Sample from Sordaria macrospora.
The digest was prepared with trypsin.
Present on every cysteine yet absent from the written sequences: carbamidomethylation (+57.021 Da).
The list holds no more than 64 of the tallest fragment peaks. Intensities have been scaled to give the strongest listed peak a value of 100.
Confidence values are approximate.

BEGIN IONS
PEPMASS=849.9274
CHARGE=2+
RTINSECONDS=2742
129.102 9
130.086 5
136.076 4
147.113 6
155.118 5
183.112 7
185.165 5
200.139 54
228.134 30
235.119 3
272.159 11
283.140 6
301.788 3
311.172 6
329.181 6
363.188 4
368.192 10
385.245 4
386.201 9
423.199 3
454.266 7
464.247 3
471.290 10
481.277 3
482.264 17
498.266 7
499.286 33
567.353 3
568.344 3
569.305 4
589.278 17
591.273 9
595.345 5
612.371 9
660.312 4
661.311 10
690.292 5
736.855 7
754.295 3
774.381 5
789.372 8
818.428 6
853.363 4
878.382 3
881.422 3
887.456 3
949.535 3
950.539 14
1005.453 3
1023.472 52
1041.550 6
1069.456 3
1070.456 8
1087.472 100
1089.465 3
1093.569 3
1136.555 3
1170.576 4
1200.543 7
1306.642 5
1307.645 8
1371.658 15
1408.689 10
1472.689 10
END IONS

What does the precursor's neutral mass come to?
That works out to 1697.840 Da: (m/z − 1.00728) × 2.

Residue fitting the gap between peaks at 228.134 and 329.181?
A residue mass of 101.048, that of threonine (T), matches the observed gap of 101.047.

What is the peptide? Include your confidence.
1) NLTGLIPHVM(+15.99)EDSEK | 90%

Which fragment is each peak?
y(1)-H2O+ 129.102, y(1)-NH3+ 130.086, y(1)+ 147.113, a(2)+ 200.139, b(2)+ 228.134, int PH 235.119, int LTG 272.159, b(3)-H2O+ 311.172, b(3)+ 329.181, y(3)+ 363.188, b(4)-H2O+ 368.192, int LTGL 385.245, b(4)+ 386.201, a(5)+ 471.290, b(5)-H2O+ 481.277, b(5)-NH3+ 482.264, b(5)+ 499.286, b(6)-NH3+ 595.345, b(6)+ 612.371, b(12)-NH3++ 660.312, y(6)-CH4SO+ 690.292, y(6)+ 754.295, y(7)+ 853.363, y(9)-CH4SO+ 1023.472, y(9)-H2O+ 1069.456, y(9)+ 1087.472, y(10)-CH4SO+ 1136.555

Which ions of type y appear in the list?
y1, y3, y6, y7 and y9.

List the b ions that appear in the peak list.
b2, b3, b4, b5 and b6.

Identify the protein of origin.
Malic enzyme (SMACR_02528, A0A8S8ZTS4), residues 332 to 346.